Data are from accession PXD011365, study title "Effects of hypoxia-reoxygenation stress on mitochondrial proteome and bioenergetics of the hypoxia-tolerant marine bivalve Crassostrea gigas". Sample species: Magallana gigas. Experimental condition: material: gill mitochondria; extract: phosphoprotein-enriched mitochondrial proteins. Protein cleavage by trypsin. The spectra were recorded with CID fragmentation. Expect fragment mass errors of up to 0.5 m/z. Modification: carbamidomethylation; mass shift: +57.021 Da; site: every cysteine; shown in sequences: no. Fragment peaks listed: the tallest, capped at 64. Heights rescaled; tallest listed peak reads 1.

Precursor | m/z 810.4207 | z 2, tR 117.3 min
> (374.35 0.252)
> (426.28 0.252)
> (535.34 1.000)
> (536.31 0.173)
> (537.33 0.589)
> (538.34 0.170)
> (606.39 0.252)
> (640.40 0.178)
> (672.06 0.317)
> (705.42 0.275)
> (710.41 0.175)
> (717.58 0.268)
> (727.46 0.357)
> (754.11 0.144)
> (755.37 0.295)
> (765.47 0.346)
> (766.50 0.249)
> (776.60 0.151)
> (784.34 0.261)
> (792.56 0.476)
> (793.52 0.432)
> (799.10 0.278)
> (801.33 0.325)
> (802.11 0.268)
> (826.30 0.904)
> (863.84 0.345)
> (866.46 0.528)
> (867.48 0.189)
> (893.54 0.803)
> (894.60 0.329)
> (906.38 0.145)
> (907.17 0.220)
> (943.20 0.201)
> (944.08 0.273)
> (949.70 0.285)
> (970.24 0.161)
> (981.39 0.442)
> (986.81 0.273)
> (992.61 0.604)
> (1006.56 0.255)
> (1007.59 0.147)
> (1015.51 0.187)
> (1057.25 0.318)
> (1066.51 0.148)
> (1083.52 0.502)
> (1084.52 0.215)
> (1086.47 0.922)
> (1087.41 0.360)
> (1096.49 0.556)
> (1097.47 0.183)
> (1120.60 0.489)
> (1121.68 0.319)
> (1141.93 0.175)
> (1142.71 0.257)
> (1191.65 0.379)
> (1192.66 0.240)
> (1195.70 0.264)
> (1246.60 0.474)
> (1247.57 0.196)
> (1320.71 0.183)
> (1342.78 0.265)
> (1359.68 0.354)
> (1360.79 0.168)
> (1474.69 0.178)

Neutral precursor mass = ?
Mass (neutral) 1618.827 Da, computed as (m/z − 1.00728) × 2.

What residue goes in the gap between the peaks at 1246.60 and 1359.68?
The interval measures 113.08 and matches leucine or isoleucine (L/I), residue mass 113.08.

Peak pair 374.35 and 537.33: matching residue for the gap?
A difference of 162.98 is observed; it matches tyrosine (Y), residue mass 163.06.

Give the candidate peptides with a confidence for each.
- DALEANIQDLYINK, 99%

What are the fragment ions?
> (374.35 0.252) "y3"
> (426.28 0.252) "?"
> (535.34 1.000) "?"
> (536.31 0.173) "?"
> (537.33 0.589) "y4"
> (538.34 0.170) "y4 M+1"
> (606.39 0.252) "?"
> (640.40 0.178) "?"
> (672.06 0.317) "?"
> (705.42 0.275) "?"
> (710.41 0.175) "b7-NH3"
> (717.58 0.268) "y12^2"
> (727.46 0.357) "b7"
> (754.11 0.144) "?"
> (755.37 0.295) "?"
> (765.47 0.346) "y6"
> (766.50 0.249) "?"
> (776.60 0.151) "?"
> (784.34 0.261) "?"
> (792.56 0.476) "?"
> (793.52 0.432) "?"
> (799.10 0.278) "?"
> (801.33 0.325) "parent-H2O^2"
> (802.11 0.268) "?"
> (826.30 0.904) "?"
> (863.84 0.345) "?"
> (866.46 0.528) "?"
> (867.48 0.189) "?"
> (893.54 0.803) "y7"
> (894.60 0.329) "y7 M+1"
> (906.38 0.145) "?"
> (907.17 0.220) "?"
> (943.20 0.201) "?"
> (944.08 0.273) "?"
> (949.70 0.285) "?"
> (970.24 0.161) "?"
> (981.39 0.442) "?"
> (986.81 0.273) "?"
> (992.61 0.604) "?"
> (1006.56 0.255) "y8"
> (1007.59 0.147) "y8 M+1"
> (1015.51 0.187) "?"
> (1057.25 0.318) "?"
> (1066.51 0.148) "b10-NH3"
> (1083.52 0.502) "b10"
> (1084.52 0.215) "b10 M+1"
> (1086.47 0.922) "?"
> (1087.41 0.360) "?"
> (1096.49 0.556) "?"
> (1097.47 0.183) "?"
> (1120.60 0.489) "y9"
> (1121.68 0.319) "y9 M+1"
> (1141.93 0.175) "?"
> (1142.71 0.257) "?"
> (1191.65 0.379) "y10"
> (1192.66 0.240) "y10 M+1"
> (1195.70 0.264) "?"
> (1246.60 0.474) "b11"
> (1247.57 0.196) "b11 M+1"
> (1320.71 0.183) "y11"
> (1342.78 0.265) "?"
> (1359.68 0.354) "b12"
> (1360.79 0.168) "b12 M+1"
> (1474.69 0.178) "?"

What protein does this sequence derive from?
T-complex protein 1 subunit theta (CGI_10002375, K1R0S3), residues 711 to 724; number of other genes with the same peptide: 4.